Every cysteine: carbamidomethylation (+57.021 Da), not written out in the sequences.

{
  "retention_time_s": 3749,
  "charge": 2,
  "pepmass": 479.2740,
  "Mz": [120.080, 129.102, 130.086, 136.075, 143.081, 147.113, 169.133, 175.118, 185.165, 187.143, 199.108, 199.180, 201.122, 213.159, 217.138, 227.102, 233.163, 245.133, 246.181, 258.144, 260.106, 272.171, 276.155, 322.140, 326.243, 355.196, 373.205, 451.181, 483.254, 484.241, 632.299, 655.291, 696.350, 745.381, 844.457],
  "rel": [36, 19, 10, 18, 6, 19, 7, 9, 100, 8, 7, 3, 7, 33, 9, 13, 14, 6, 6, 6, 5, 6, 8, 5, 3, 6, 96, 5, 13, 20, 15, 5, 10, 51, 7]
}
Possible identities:
1. LVLMQPEK	high
Mods: none | Elemental formula: C43H76N10O12S | Theoretical neutral mass: 956.5365 Da | Matched intensity: 75% | Backbone bonds with an ion: 6 of 7 | Protein: Protein disulfide-isomerase A4 (Pdia4, P38659) | Neutral mass: 956.533 Da | Stretches of unproven order: M4-Q5
Explained peaks: 129.102: y1-H2O | 130.086: y1-NH3 | 147.113: y1 | 185.165: a2 | 199.108: int PE-CO | 213.159: b2 | 217.138: int LM-CO | 227.102: int PE | 245.133: int LM | 258.144: y2-H2O | 260.106: int MQ | 276.155: y2 | 326.243: b3 | 355.196: y3-H2O | 373.205: y3 | 483.254: y4-H2O | 484.241: y4-NH3 | 632.299: y5 | 745.381: y6 | 844.457: y7

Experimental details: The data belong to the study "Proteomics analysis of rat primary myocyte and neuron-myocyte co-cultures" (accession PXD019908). Organism(s): Rattus norvegicus. Enzyme: trypsin. The mass spectrometer used for acquisition was Q Exactive.